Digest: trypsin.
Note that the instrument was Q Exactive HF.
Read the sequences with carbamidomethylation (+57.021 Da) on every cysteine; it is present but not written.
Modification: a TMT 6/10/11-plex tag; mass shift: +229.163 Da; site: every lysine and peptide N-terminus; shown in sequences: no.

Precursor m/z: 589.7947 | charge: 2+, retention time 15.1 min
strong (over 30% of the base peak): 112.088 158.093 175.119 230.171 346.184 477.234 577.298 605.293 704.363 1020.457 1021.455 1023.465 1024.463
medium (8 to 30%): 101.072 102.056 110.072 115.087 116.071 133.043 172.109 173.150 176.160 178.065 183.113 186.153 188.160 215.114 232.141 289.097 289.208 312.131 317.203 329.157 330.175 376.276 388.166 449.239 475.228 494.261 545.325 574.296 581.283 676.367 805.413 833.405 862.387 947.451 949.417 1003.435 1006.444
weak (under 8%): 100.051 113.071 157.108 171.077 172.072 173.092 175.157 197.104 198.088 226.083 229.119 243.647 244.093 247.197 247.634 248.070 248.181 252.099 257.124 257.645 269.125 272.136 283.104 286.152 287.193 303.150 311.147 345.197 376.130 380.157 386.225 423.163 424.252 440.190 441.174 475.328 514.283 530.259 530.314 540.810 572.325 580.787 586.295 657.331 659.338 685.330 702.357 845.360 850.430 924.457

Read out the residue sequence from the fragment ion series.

The precursor appears at m/z 589.7947 with charge 2+; its neutral mass is 1177.575 Da.

y ladder, read from the C-terminal end, beginning with water plus a proton (19.018):
y1 175.119: +156.101 = R
y2 232.141: +57.022 = G
y3 346.184: +114.043 = N
y4 475.228: +129.044 = E
y5 574.296: +99.068 = V
y6 702.357: +128.061 = Q
y7 862.387: +160.030 = C(+57.02)
Difference between MH+ and the last y ion: 316.20 = S with the terminal +229.16

b ions, from the N-terminus, starting at a proton (1.007):
b1 317.203: +316.196 = S with the terminal +229.16
b2 477.234: +160.031 = C(+57.02)
b3 605.293: +128.059 = Q
b4 704.363: +99.070 = V
b5 833.405: +129.042 = E
b6 947.451: +114.046 = N
Remainder from the last b ion to MH+ minus water: 213.12 = possibly G + R, or N + V (order not shown)

Answer: the peptide is SCQVENGR, with calculated mass 1177.571 Da.

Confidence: 99%
Fragment assignments:
immonium Q	101.072
immonium E	102.056
immonium R-NH3	112.088
immonium C(cam)	133.043
y1-H2O	157.108
y1-NH3	158.093
y1	175.119
y2-NH3	215.114
whole tag	230.171
y2	232.141
a1	289.208
b1	317.203
y3-NH3	329.157
y3	346.184
int CQV	388.166
a2	449.239
y4	475.228
b2	477.234
y5	574.296
a3	577.298
prec-H2O^2+	580.787
prec-NH3^2+	581.283
b3	605.293
a4	676.367
y6-NH3	685.330
y6	702.357
b4	704.363
a5	805.413
b5	833.405
y7-NH3	845.360
y7	862.387
b6	947.451